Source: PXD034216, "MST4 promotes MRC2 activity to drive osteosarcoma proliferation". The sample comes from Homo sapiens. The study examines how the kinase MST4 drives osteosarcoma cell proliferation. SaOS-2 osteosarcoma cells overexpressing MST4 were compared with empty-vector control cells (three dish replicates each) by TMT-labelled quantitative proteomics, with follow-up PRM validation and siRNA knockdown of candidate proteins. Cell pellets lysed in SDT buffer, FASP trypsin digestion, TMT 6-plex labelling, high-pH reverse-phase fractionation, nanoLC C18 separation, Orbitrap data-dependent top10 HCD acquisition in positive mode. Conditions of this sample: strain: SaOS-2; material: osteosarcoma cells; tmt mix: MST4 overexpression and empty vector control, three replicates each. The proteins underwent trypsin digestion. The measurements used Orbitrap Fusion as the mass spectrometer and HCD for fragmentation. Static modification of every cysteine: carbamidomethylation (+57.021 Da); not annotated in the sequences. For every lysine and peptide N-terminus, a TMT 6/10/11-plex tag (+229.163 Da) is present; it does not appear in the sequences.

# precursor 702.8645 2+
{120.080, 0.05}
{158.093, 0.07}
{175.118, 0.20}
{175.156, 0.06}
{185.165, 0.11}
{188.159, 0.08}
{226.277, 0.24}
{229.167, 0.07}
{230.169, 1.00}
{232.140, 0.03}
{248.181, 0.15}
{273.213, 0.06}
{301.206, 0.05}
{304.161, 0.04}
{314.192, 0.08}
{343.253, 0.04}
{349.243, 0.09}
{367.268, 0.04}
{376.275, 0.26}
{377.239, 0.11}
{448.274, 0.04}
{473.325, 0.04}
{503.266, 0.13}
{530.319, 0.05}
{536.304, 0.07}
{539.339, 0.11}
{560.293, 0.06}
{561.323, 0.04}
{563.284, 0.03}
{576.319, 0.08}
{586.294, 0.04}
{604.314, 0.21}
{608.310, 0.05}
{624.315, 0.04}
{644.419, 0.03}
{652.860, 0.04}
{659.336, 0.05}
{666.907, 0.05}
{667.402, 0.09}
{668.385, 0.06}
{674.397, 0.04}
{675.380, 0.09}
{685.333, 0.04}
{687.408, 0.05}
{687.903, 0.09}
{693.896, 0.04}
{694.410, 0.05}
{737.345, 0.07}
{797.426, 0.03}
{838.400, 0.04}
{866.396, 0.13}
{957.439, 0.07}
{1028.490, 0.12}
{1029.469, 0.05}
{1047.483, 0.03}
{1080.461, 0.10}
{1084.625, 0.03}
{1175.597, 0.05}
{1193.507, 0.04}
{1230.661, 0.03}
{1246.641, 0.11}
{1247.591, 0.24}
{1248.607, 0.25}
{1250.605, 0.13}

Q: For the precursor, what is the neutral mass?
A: It comes to 1403.714 Da, via (m/z − 1.00728) × 2.

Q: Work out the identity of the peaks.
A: [(120.08, "imm. F"), (230.17, "tag ion"), (349.24, "a1"), (376.28, "y1"), (377.24, "b1"), (448.27, "b2"), (539.34, "y2"), (608.31, "b3"), (668.39, "y3"), (737.35, "b4"), (797.43, "y4"), (838.40, "a5"), (866.40, "b5"), (957.44, "y5"), (1028.49, "y6"), (1029.47, "b6")]

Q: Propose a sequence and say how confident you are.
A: FACEEYK
Posterior probability: 99%
Alternative assignments: nothing close

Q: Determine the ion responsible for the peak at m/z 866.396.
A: Ion: b5. m/z: 866.396. Corresponds to the first 5 residues (FACEE), charge 1+.

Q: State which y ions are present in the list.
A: y1, y2, y3, y4, y5 and y6.

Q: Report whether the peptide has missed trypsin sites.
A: Missed sites: 0.